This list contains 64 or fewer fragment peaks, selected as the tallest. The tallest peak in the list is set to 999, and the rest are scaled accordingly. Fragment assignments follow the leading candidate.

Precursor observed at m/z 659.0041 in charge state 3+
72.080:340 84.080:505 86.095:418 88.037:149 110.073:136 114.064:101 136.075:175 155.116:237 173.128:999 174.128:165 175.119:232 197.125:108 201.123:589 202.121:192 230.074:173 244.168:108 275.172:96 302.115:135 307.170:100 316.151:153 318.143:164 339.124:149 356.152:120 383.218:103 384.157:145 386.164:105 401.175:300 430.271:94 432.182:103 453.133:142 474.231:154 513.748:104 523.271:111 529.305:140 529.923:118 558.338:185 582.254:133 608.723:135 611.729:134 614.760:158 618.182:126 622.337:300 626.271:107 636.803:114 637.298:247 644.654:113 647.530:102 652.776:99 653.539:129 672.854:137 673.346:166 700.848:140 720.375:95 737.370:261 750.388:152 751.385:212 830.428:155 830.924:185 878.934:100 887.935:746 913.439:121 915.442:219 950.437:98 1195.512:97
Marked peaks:
m/z 175.119: y1
m/z 430.271: y4
m/z 558.338: y5
m/z 529.305: y9(2+)
m/z 622.337: y11(2+)
m/z 672.854: y12(2+)
m/z 737.370: y13(2+)
m/z 830.428: y14(2+)
m/z 887.935: y15(2+)
m/z 201.123: b2
m/z 316.151: b3
m/z 652.776: b11(2+)
m/z 878.934: y15-18(2+)
m/z 173.128: a2
m/z 302.115: DW internal
m/z 72.080: imm(V)
m/z 84.080: imm(K-17)
m/z 86.095: imm(L/I)
m/z 830.924: y14(2+) isotope
Candidates:
1) TVDWETGEEKEIQVVGR | very high
Modifications: none | Formula: C85H135N23O31 | Calculated monoisotopic mass: 1973.9694 Da | Precursor error: +10.6 ppm | Explained intensity: 48% | Protein: Chorismate synthase (aroC, I3R4C2) | Position in protein: 314-330 | Measured neutral mass: 1973.990 Da | Stretches of unproven order: T1-V2, G7-E8, E9-E11, V14-G16

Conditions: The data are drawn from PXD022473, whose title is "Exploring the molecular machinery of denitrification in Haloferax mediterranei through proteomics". In terms of species, the sample is from Haloferax mediterranei ATCC 33500. Sample details: strain: R-4 (ATCC 33500); material: membrane fraction (detergent micelles); genotype: wild type; treatment: anaerobic with 50 mM nitrate (denitrifying); time: 6 days anaerobic incubation; medium: 20% salt water with 0.5% yeast extract; extract: Triton X-100 solubilised membrane proteins; method: reversed-phase peptide LC, positive ESI QTOF, Auto MS/MS. Proteins were subjected to digestion with trypsin. Note that fragmentation was by CID.